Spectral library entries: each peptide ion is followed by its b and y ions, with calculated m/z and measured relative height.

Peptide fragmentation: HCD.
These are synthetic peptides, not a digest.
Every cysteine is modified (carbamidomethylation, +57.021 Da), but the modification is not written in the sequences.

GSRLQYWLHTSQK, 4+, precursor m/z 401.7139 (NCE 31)
145.061 (int. 4) <b2+>
147.113 (int. 22) <y1+>
151.085 (int. 3) <b3++>
271.656 (int. 2) <b5++>
275.171 (int. 3) <y2+>
300.659 (int. 14) <y5++>
301.162 (int. 43) <b3+>
357.201 (int. 9) <y6++>
362.203 (int. 11) <y3+>
414.246 (int. 10) <b4+>
446.227 (int. 2) <b7++>
450.240 (int. 13) <y7++>
463.251 (int. 26) <y4+>
502.769 (int. 1) <b8++>
516.276 (int. 6) <y12+++>
531.772 (int. 10) <y8++>
542.305 (int. 14) <b5+>
571.299 (int. 1) <b9++>
600.310 (int. 100) <y5+>
705.368 (int. 4) <b6+>
713.394 (int. 20) <y6+>
899.473 (int. 4) <y7+>

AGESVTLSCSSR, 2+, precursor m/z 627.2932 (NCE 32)
129.066 (int. 9) <b2+>
175.119 (int. 3) <y1+>
258.108 (int. 11) <b3+>
262.151 (int. 2) <y2+>
345.140 (int. 7) <b4+>
349.183 (int. 3) <y3+>
355.169 (int. 3) <y6++>
405.692 (int. 1) <y7++>
444.209 (int. 2) <b5+>
455.227 (int. 1) <y8++>
509.214 (int. 10) <y4+>
545.257 (int. 2) <b6+>
596.246 (int. 40) <y5+>
709.330 (int. 29) <y6+>
810.377 (int. 100) <y7+>
909.446 (int. 20) <y8+>
996.478 (int. 22) <y9+>
1125.521 (int. 1) <y10+>
1182.542 (int. 1) <y11+>

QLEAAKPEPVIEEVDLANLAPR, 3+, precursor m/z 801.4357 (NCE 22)
175.119 (int. 2) <y1+>
242.150 (int. 2) <b2+>
272.172 (int. 50) <y2+>
343.209 (int. 29) <y3+>
371.193 (int. 6) <b3+>
377.732 (int. 1) <y7++>
456.293 (int. 6) <y4+>
484.780 (int. 2) <y9++>
532.293 (int. 3) <b10++>
549.301 (int. 1) <y10++>
570.336 (int. 23) <y5+>
588.835 (int. 1) <b11++>
613.822 (int. 1) <y11++>
641.362 (int. 26) <b6+>
641.373 (int. 26) <y6+>
653.356 (int. 3) <b12++>
717.877 (int. 15) <b13++>
767.412 (int. 6) <b14++>
768.425 (int. 2) <y14++>
824.925 (int. 13) <b15++>
869.484 (int. 24) <y8+>
881.467 (int. 100) <b16++>
881.473 (int. 100) <y16++>
968.552 (int. 9) <y9+>
974.007 (int. 4) <b18++>
1016.557 (int. 23) <y19++>
1030.549 (int. 8) <b19++>
1063.578 (int. 5) <b10+>
1066.068 (int. 7) <b20++>
1097.595 (int. 4) <y10+>
1176.662 (int. 2) <b11+>
1226.638 (int. 4) <y11+>
1305.705 (int. 1) <b12+>
1339.722 (int. 2) <y12+>